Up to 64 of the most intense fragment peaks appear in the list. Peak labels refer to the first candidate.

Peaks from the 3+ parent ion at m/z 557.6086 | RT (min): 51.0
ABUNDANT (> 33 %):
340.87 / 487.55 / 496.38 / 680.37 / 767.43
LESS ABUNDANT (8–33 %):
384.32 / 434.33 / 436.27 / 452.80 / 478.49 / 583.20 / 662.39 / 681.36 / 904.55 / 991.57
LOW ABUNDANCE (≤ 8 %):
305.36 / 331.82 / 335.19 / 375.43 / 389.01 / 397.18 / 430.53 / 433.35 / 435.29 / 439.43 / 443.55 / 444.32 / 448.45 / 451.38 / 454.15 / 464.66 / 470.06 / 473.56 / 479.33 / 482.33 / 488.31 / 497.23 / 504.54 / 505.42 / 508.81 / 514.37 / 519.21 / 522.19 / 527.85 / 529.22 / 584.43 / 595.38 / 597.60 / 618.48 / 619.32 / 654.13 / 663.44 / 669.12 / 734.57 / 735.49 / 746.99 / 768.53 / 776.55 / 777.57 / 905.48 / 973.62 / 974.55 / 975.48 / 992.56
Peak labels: 335.19 = y2 +C[Carbamidomethyl]R | 436.27 = y3 +T | 583.20 = y4 +F | 680.37 = y5 +P | 340.87 = y5++ | 767.43 = y6 +S | 384.32 = y6++ | 505.42 = y8++ +NQ | 619.32 = y10++ +LD | 434.33 = b1 +[iTRAQ8plex]-E | 662.39 = b3 +LD | 776.55 = b4 +N | 904.55 = b5 +Q | 452.80 = b5++ | 991.57 = b6 +S | 496.38 = b6++ | 487.55 = b6-H2O++ | 435.29 = b1 iso1 | 663.44 = b3 iso1 | 681.36 = y5 iso1 | 768.53 = y6 iso1 | 777.57 = b4 iso1 | 905.48 = b5 iso1 | 992.56 = b6 iso1
Candidate: [iTRAQ8plex]-ELDNQSPFTC[Carbamidomethyl]R (confidence 99%)
Calculated mass: 1669.8037 Da; Bond coverage: 8 of 10; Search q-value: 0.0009; From protein: Alpha-1B-glycoprotein (A1bg, Q9EPH1); Observed mass: 1669.804 Da

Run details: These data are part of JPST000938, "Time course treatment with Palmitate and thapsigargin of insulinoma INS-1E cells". Biological source: Rattus rattus. Sample conditions: material: INS-1E insulinoma cells; strain: INS-1E. Peptides were generated by digestion with trypsin. Mass spectrometer LTQ Orbitrap Velos, fragmentation CID. Low-resolution MS/MS; allow 0.5 m/z on fragment masses.